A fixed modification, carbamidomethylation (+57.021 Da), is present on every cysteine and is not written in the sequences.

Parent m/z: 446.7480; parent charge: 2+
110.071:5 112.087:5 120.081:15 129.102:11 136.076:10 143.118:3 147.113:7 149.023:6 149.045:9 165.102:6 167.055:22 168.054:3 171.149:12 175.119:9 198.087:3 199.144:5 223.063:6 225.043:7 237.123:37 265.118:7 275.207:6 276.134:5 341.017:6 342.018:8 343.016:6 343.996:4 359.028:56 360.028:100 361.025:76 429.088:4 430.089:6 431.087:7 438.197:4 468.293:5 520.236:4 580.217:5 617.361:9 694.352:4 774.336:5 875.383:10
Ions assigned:
mz,ion
120.081,F immonium
129.102,y1-H2O
617.361,y5
147.113,y1
275.207,y2
276.134,b2
Hits: {"FQNLDKK": "85%"}
PTMs: none; Molecular formula: C40H65N11O12; Error: +0.0 ppm; Matched intensity: 10%; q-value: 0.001

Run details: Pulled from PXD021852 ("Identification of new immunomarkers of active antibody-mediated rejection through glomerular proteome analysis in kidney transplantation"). Source organism: Homo sapiens. Experimental condition: material: laser-microdissected glomeruli from FFPE kidney allograft biopsy. Proteins were subjected to digestion with trypsin. What were the spectra measured on? Orbitrap Fusion Lumos.